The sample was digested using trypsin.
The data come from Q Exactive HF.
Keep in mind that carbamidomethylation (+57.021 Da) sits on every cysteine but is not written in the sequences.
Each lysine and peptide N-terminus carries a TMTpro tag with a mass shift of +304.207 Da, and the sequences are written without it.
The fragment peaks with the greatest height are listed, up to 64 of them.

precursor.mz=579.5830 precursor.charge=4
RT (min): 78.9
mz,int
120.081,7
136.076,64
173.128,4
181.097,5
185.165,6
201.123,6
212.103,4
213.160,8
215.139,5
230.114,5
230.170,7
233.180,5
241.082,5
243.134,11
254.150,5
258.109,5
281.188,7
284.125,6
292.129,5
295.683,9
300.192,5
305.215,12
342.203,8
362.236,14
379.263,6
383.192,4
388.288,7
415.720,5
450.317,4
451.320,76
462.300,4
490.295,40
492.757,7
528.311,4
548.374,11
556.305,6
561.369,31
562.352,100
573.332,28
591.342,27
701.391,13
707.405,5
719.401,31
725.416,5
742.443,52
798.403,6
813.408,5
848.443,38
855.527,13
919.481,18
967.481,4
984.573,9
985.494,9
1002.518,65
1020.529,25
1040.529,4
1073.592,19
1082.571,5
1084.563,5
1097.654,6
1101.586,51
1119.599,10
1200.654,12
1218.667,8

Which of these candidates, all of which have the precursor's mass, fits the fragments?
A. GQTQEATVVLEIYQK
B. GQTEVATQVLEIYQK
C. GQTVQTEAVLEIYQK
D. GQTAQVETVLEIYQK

Selected: A, GQTQEATVVLEIYQK. How many b and y ions does each candidate match? 14 for A, 10 for B, 10 for C and 10 for D.

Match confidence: almost certain, 99%
Ion assignments:
451.320,y1
742.443,y3
855.527,y4
984.573,y5
1097.654,y6
362.236,b1
490.295,b2
591.342,b3
719.401,b4
848.443,b5
919.481,b6
1020.529,b7
1119.599,b8
1218.667,b9
561.369,y2-H2O
562.352,y2-NH3
725.416,y3-NH3
573.332,b3-H2O
701.391,b4-H2O
1002.518,b7-H2O
1101.586,b8-H2O
1200.654,b9-H2O
462.300,a2
173.128,int(TV-CO)
185.165,int(VL-CO)
201.123,int(TV)
212.103,int(QT-H2O)
213.160,int(VL)
215.139,int(LE-CO)
230.114,int(QT)
243.134,int(LE)
258.109,int(QE)
292.129,int(YQ)
300.192,int(TVV)
342.203,int(VLE)
136.076,immonium Y
305.215,whole tag